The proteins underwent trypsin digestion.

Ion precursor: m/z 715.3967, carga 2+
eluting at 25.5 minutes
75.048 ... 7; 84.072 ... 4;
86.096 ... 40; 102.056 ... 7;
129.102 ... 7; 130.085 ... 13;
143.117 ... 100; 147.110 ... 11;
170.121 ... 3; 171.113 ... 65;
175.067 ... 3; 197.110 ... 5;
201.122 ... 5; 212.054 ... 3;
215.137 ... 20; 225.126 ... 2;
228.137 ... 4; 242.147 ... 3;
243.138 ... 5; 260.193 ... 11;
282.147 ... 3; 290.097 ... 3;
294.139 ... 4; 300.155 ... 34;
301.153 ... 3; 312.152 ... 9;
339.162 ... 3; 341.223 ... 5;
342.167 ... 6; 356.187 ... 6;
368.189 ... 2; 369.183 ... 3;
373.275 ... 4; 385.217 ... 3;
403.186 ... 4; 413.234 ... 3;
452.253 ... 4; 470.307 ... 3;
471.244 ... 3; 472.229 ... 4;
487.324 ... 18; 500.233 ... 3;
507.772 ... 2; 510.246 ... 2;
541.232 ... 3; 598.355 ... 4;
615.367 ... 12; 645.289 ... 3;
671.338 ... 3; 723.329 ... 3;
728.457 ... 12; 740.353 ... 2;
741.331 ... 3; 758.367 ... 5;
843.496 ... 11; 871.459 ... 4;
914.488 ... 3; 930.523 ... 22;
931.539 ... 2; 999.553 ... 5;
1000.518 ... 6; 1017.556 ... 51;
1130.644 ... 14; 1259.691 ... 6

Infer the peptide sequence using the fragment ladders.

Precursor record: m/z 715.3967 | charge 2+ | neutral mass 1428.779 Da.

The y series is read from the C-terminus and starts from water plus a proton (19.018):
y1 147.110: +128.092 = K
y2 260.193: +113.083 = L/I
y3 373.275: +113.082 = L/I
y4 487.324: +114.049 = N
y5 615.367: +128.043 = Q
y6 728.457: +113.090 = L/I
y7 843.496: +115.039 = D
y8 930.523: +87.027 = S
y9 1017.556: +87.033 = S
y10 1130.644: +113.088 = L/I
y11 1259.691: +129.047 = E
Last y ion to MH+: 170.10 = maybe A + V, or G + L/I; order not shown

b series read N-terminus first; origin at a proton (1.007):
b2 171.113: +170.106 = maybe A + V, or G + L/I; order not shown
b3 300.155: +129.042 = E
b4 413.234: +113.079 = L/I

The steps fix [170.106]ELSSDLQNLLK, where a mass stands for residues that they leave open. Any L could be I.

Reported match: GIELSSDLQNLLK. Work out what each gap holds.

GI accounts for the 170.106 gap (calc. 170.106).
Its calculated mass is 1428.782 Da, and the precursor gives 1428.779.

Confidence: 99%
Ions assigned:
147.110  y1+
260.193  y2+
373.275  y3+
487.324  y4+
615.367  y5+
728.457  y6+
843.496  y7+
930.523  y8+
1017.556  y9+
1130.644  y10+
1259.691  y11+
171.113  b2+
300.155  b3+
413.234  b4+
129.102  y1-H2O+
130.085  y1-NH3+
470.307  y4-NH3+
598.355  y5-NH3+
999.553  y9-H2O+
1000.518  y9-NH3+
282.147  b3-H2O+
143.117  a2+
175.067  internal SS
201.122  internal LS
215.137  internal IE-CO
225.126  internal IE-H2O
228.137  internal NL
242.147  internal LQ
243.138  internal IE
290.097  internal SSD
341.223  internal NLL
356.187  internal LQN
403.186  internal LSSD
86.096  immonium L/I
102.056  immonium E
931.539  y8+ iso1